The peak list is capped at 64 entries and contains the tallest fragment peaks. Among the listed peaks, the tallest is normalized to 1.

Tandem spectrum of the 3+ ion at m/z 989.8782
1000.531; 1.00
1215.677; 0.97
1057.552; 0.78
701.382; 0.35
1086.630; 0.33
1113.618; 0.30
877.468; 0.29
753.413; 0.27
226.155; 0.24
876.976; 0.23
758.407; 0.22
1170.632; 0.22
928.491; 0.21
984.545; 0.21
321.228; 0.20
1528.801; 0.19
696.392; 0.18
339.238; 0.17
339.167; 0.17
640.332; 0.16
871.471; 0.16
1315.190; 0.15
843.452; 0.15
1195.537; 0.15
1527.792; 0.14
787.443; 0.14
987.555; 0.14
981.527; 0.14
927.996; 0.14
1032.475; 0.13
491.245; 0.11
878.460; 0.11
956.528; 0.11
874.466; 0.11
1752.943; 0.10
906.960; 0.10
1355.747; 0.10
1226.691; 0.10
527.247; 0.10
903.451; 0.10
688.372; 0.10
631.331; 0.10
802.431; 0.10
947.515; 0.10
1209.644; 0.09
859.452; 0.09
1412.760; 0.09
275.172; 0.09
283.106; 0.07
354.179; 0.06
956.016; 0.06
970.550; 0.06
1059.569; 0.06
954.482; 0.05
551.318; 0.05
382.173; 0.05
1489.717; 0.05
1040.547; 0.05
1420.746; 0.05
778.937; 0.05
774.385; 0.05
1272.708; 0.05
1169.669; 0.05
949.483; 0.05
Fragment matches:
  275.172 y(2)
  491.245 y(4)
  701.382 y(6)
  802.431 y(7)
  1000.531 y(9)
  1113.618 y(10)
  1226.691 y(11)
  1355.747 y(12)
  1527.792 y(13)
  1752.943 y(15)
  876.976 y(15)²⁺
  1315.190 y(23)²⁺
  226.155 b(2)
  339.238 b(3)
  551.318 b(5)
  688.372 b(6)
  787.443 b(7)
  874.466 b(8)
  987.555 b(9)
  1086.630 b(10)
  1215.677 b(11)
  871.471 b(15)²⁺
  927.996 b(16)²⁺
  984.545 b(17)²⁺
  321.228 b(3)-H2O
  970.550 b(9)-NH3
  527.247 internal-EPKD[Carbamidomethyl]
  640.332 internal-PKD[Carbamidomethyl]EI
  753.413 internal-PKD[Carbamidomethyl]EIL
  928.491 b(16)²⁺ iso1
  1528.801 y(13) iso1
Top candidate: KPLPDHVSIVEPKD[Carbamidomethyl]EILPTTPISEQK, about even, 40% or KPLPDHVSIVEPKDE[Carbamidomethyl]ILPTTPISEQK, less likely, 30%
The site of the modification is ambiguous.
Precursor neutral mass: 2966.613 Da

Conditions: The biological material was derived from Homo sapiens. The sample: strain: HEK293T; material: cells; treatment: paclitaxel (mitotic arrest); time: mitosis; medium: DMEM with 10% fetal bovine serum; extract: anti-FLAG immunoprecipitation, in-gel digest. Digestion enzyme: trypsin. Instrument and fragmentation method: Q Exactive HF, HCD.